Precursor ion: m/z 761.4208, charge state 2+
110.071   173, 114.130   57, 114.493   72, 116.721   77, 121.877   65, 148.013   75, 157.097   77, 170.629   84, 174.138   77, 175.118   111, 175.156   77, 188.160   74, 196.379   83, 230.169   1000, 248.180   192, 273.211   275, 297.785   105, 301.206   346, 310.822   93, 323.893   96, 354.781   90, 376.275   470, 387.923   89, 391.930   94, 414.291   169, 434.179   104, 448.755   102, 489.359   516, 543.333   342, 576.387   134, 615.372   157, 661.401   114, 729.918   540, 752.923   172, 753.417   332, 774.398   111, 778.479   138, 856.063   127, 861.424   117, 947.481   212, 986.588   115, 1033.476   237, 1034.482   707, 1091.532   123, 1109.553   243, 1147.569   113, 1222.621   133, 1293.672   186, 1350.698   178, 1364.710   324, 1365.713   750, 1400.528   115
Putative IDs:
1. [+229.1629]-ALEAC[+57.0215]SGDLK[+229.1629] 99%
Modified residues: a TMT 6/10/11-plex tag on the N-terminus, carbamidomethylation on C5 and a TMT 6/10/11-plex tag on K10
Calculated mass: 1520.8274 Da
Precursor mass error: -0.2 ppm
Matched intensity: 35%
Bonds covered: 7 of 9
Neutral mass: 1520.827 Da
Assignments:
| m/z | ion |
|---|---|
| 376.275 | y_1 |
| 489.359 | y_2 |
| 661.401 | y_4 |
| 301.206 | b_1 |
| 414.291 | b_2 |
| 543.333 | b_3 |
| 774.398 | b_5 |
| 861.424 | b_6 |
| 1033.476 | b_8 |
| 273.211 | a_1 |
| 230.169 | intact tag |

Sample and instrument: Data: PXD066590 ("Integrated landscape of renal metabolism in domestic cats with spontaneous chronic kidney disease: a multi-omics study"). Sample source (organism): Felis catus. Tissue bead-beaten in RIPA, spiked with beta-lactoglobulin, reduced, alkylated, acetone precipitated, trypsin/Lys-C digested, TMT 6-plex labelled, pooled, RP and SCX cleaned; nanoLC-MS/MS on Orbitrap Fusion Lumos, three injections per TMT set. Recorded for this sample: material: kidney cortex. Protease: trypsin. For these measurements the instrument was Orbitrap Fusion Lumos.